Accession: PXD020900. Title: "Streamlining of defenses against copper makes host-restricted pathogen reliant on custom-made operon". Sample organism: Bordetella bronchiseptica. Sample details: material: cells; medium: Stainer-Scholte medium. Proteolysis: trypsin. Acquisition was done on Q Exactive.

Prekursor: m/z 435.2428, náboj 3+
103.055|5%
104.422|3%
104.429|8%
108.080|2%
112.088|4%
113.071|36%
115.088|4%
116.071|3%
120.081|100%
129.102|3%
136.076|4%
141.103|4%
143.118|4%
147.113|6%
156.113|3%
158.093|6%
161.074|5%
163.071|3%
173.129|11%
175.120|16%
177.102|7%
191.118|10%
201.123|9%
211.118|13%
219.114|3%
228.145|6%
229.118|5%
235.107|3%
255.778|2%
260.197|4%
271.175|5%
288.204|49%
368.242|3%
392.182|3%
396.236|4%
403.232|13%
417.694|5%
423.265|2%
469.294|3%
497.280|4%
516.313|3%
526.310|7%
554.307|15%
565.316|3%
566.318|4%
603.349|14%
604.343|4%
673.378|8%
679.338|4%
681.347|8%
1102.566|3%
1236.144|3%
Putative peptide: ARPATGFSLDLR (prob. 99%)
Modifications: none
Formula: C57H94N18O17
Error: +1.6 ppm
Share of listed intensity explained: 63%
Bond coverage: 9 of 11
From protein: ATP phosphoribosyltransferase regulatory subunit (hisZ, Q7WHP0)
Protein positions: 303-314
Observed mass: 1302.707 Da
Order not fixed by the main ion series: A1-R2, P3-A4
What each peak is: 175.120 = y(1); 288.204 = y(2); 403.232 = y(3); 516.313 = y(4); 603.349 = y(5); 228.145 = b(2); 396.236 = b(4); 497.280 = b(5); 554.307 = b(6); 158.093 = y(1)-NH3; 271.175 = y(2)-NH3; 211.118 = b(2)-NH3; 368.242 = a(4); 526.310 = a(6); 173.129 = int(SL-CO); 201.123 = int(SL); 229.118 = int(LD); 235.107 = int(FS); 112.088 = imm R-NH3; 120.081 = imm F